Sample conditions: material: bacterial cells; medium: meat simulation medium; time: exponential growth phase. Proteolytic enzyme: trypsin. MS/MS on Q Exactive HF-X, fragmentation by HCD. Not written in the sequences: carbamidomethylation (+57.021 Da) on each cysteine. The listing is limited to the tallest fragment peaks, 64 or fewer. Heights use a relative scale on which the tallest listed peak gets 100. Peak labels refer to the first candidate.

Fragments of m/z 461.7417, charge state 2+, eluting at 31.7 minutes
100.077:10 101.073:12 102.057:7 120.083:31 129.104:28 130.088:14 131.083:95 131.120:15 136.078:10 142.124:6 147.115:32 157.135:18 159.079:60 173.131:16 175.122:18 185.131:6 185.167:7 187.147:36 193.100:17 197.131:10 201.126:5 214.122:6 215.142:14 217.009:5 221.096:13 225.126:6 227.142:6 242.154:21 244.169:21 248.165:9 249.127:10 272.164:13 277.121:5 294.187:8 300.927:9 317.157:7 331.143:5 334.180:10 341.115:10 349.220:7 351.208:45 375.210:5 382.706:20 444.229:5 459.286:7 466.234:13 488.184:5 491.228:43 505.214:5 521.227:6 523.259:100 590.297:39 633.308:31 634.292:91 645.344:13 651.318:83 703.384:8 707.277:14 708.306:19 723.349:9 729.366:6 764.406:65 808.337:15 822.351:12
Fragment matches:
- 147.115: y1
- 294.187: y2
- 351.208: y3
- 466.234: y4
- 523.259: y5
- 651.318: y6
- 764.406: y7
- 382.706: y7 2+
- 159.079: b2
- 272.164: b3
- 129.104: y1-H2O
- 130.088: y1-NH3
- 334.180: y3-NH3
- 633.308: y6-H2O
- 634.292: y6-NH3
- 317.157: y6-H2O 2+
- 131.083: a2
- 244.169: a3
- 157.135: AI-CO internal
- 185.131: AI internal
- 242.154: IQ internal
- 101.073: Q immonium
- 120.083: F immonium
Suggested sequence: SAIQGDGFK, firm, 99%
Mods: none; Monoisotopic mass: 921.4556 Da; Error: +14.3 ppm; Bonds covered: 7 of 8; Cleavage: one end was not made by the enzyme